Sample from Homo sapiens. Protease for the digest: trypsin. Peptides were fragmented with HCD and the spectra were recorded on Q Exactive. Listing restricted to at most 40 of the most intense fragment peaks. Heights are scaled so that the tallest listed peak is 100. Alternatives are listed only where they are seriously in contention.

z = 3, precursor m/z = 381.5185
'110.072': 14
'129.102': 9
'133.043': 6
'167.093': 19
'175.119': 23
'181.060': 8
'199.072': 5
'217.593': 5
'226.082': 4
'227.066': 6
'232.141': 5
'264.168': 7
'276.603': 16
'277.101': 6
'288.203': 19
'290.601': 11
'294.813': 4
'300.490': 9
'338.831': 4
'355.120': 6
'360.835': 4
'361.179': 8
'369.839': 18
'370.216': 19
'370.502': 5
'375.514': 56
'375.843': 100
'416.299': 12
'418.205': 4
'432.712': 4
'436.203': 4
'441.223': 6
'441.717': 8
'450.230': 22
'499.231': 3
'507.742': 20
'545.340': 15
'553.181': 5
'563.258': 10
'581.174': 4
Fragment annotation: 175.12 y1 +R; 288.20 y2 +I; 416.30 y3 +K; 545.34 y4 +E; 370.22 y5++ +H[+57.0215]; 450.23 y6++ +C[+57.0215]; 300.49 y6+++; 507.74 y7++ +D; 338.83 y7+++; 264.17 y4-H2O++; 441.22 y6-H2O++; 441.72 y6-NH3++; 499.23 y7-NH3++; 226.08 b2-H2O; 227.07 b2-NH3; 581.17 b4-NH3; 290.60 b4-H2O++; 355.12 b5-H2O++; 375.51 p-H2O+++; 375.84 p-NH3+++; 110.07 H immonium; 133.04 C(cam) immonium
Candidates, best first: {"QDC[+57.0215]H[+57.0215]EKIR": "90%"}
Calculated mass: 1141.5298 Da; Bonds covered: 7 of 7; Source protein: Adenylosuccinate lyase (ADSL, P30566); Location: 397-404; Organism: Homo sapiens; Neutral mass: 1141.534 Da; Stretches of unproven order: none